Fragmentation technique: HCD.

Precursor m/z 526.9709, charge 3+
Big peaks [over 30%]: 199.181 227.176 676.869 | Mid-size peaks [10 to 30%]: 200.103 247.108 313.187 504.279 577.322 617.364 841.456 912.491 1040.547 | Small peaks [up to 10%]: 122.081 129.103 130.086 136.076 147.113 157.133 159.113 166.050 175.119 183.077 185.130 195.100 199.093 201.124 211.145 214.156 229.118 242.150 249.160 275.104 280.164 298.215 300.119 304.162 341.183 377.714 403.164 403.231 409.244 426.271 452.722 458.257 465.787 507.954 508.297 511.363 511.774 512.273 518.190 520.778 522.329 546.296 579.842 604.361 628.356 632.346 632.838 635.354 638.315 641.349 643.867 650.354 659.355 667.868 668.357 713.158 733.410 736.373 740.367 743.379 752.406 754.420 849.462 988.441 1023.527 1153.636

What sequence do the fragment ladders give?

The neutral mass calculated from the precursor m/z 526.9709 and charge 3+ is 1577.891 Da.

y ladder from the C-terminus, baseline water + proton = 19.018:
y1 175.119: +156.101 = R
y2 304.162: +129.043 = E
y3 403.231: +99.069 = V
y4 504.279: +101.048 = T
y5 617.364: +113.085 = L/I
y6 754.420: +137.056 = H
y7 841.456: +87.036 = S
y8 912.491: +71.035 = A
y9 1040.547: +128.056 = Q
y10 1153.636: +113.089 = L/I
Subtract the last y ion from the whole peptide (MH+): 425.26 = a gap (residues unknown)

b series, N-terminal end first, starting from the mass of a proton (1.007):
b2 227.176: +226.169 = a mass that would fit L/I + L/I
b3 298.215: +71.039 = A
b4 426.271: +128.056 = Q

So far the sequence reads [gap 226.169]AQLQASHLTVER, with masses in place of the unread parts. I and L are not distinguished.

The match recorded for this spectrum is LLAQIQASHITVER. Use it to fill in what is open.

226.169 Da is LL, whose residues add up to 226.168.
Whole peptide: calculated 1577.889 Da, measured 1577.891.

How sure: secure
Marked peaks:
- 175.119: y1+
- 304.162: y2+
- 403.231: y3+
- 504.279: y4+
- 617.364: y5+
- 754.420: y6+
- 377.714: y6++
- 841.456: y7+
- 912.491: y8+
- 1040.547: y9+
- 520.778: y9++
- 1153.636: y10+
- 577.322: y10++
- 641.349: y11++
- 676.869: y12++
- 733.410: y13++
- 227.176: b2+
- 298.215: b3+
- 426.271: b4+
- 1023.527: y9-NH3+
- 511.774: y9-H2O++
- 632.346: y11-H2O++
- 632.838: y11-NH3++
- 667.868: y12-H2O++
- 668.357: y12-NH3++
- 409.244: b4-NH3+
- 522.329: b5-NH3+
- 579.842: b11-H2O++
- 199.181: a2+
- 157.133: int. LA-CO
- 185.130: int. LA
- 200.103: int. AQ
- 201.124: int. TV
- 214.156: int. QI-CO
- 229.118: int. VE
- 242.150: int. QI
- 313.187: int. LAQ
- 512.273: y9-H2O++ iso1